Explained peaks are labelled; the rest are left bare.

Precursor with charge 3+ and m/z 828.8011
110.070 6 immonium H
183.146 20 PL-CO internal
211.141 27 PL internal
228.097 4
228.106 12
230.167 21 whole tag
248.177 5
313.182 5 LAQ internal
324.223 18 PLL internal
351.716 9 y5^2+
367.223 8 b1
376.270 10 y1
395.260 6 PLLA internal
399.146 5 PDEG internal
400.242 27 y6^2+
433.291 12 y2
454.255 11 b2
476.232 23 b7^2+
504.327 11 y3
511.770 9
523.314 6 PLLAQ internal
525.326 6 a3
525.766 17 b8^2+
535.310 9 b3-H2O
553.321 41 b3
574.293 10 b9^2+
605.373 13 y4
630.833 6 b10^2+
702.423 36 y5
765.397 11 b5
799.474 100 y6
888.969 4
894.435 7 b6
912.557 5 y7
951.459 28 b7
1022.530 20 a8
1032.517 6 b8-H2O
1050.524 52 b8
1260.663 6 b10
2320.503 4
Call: (tmt)-HSVPDEGVPLLAQLPPTAGK(tmt) (high, 99%)
Calculated monoisotopic mass: 2483.4154 Da
Precursor error: -13.6 ppm
Share of listed intensity explained: 94%
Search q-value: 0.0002
Organism: Mus musculus
Neutral mass: 2483.381 Da
Residues the ladder does not order: P4-D5, L11-Q13

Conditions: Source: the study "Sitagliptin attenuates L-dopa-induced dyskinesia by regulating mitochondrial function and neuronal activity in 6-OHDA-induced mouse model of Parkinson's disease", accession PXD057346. The sample comes from Mus musculus. Conditions of this sample: run type: fraction series; material: striatum; mixed conditions: vehicle + L-dopa and sitagliptin + L-dopa; fraction: fraction 05. Peptides were produced with trypsin as the protease. The instrument in this experiment was Orbitrap Exploris 240; ions were fragmented by HCD.